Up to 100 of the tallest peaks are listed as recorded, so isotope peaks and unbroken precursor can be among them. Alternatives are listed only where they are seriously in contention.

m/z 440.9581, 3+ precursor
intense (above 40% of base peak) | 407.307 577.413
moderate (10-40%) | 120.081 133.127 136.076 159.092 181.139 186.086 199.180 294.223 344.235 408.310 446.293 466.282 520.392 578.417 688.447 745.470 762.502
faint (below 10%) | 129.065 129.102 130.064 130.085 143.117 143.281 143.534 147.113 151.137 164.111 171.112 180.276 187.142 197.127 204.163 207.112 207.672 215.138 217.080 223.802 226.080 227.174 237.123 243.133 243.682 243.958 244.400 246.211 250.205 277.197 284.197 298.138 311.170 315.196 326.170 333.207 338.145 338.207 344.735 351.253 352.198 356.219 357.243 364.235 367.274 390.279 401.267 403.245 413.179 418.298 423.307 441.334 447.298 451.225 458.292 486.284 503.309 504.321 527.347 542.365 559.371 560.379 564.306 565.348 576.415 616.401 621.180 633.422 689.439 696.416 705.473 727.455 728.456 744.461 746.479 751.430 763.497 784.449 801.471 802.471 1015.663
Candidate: AK[+4.0251]ELLGQGLLLR[+6.0201]
Match confidence: confident
Not ruled out: none
Modifications: a SILAC label on K2 and a heavy SILAC label on R12 | Calculated monoisotopic mass: 1319.8534 Da | Error: -0.7 ppm | Cleavages seen: 10 of 11
Fragment assignments: 577.413 y_5; 407.307 y_3; 181.139 y_1; 294.223 y_2; 578.417 y_5 13C; 520.392 y_4; 688.447 y_6-NH3; 446.293 b_4; 745.470 y_7-NH3; 762.502 y_7; 408.310 y_3 13C; 199.180 internal LL-CO; 186.086 internal GQ; 143.117 internal LG-CO; 215.138 b_4-NH3(2+); 559.371 b_5; 277.197 y_2-NH3; 204.163 b_2; 705.473 y_6; 333.207 b_3; 243.133 internal EL; 746.479 y_7-NH3 13C; 390.279 y_3-NH3; 784.449 b_8-NH3; 284.197 internal LLG; 560.379 b_5 13C; 744.461 b_7; 801.471 b_8; 164.111 y_1-NH3; 356.219 internal ELL; 171.112 internal LG; 616.401 b_6; 802.471 b_8 13C; 418.298 a_4; 227.174 internal LL; 447.298 b_4 13C; 315.196 b_3-H2O; 338.207 internal ELL-H2O

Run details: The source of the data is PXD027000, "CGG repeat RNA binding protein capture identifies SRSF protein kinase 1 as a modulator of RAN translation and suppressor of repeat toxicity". Sample organism: Homo sapiens. Recorded for this sample: strain: HEK293T; material: cells; extract: FLAG pull-down of PP7-tagged RNA. Peptides were generated by digestion with trypsin. Setup: Orbitrap Fusion, HCD.